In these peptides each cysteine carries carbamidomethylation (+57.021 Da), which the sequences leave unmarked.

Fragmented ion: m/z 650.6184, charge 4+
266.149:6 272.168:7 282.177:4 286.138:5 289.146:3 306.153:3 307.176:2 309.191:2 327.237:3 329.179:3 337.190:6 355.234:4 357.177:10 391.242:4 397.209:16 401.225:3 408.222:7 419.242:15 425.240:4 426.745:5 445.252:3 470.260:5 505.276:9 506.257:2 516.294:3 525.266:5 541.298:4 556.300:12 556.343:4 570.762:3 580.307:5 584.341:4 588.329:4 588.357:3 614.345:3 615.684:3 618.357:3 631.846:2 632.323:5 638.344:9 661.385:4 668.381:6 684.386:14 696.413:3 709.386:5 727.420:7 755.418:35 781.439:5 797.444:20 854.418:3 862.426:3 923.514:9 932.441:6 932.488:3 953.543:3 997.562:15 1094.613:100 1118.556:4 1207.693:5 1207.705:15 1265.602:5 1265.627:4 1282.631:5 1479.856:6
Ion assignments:
- y2, 272.168
- y4, 556.300
- y7, 797.444
- y9, 997.562
- y10, 1094.613
- y11, 1207.693
- y13++, 696.413
- y18+++, 615.684
- b3, 306.153
- b4, 419.242
- b5, 516.294
- b6++, 307.176
- b7, 684.386
- b8, 755.418
- b9++, 426.745
- b10, 923.514
- b4-H2O, 401.225
- PPA internal, 266.149
- LDG internal, 286.138
- PPAA internal, 337.190
- GALL internal, 355.234
- ALDG internal, 357.177
- PALD internal, 397.209
- PAAPA internal, 408.222
- PPAAPA internal, 505.276
- PALDGA internal, 525.266
Best match: APHLPPAAPALDGALLPSLGALHFPR (99%)
Calculated monoisotopic mass: 2598.4435 Da | Precursor mass error: +0.4 ppm | Share of listed intensity explained: 66% | Backbone bonds with an ion: 15 of 25 | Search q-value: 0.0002 | Source protein: Fibrosin-1-like protein (FBRSL1, Q9HCM7) | Protein's organism: Homo sapiens | Measured neutral mass: 2598.444 Da

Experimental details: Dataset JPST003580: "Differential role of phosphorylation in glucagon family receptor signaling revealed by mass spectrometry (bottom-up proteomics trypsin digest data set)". The sample was sourced from Homo sapiens. Enzyme used for proteolysis: trypsin.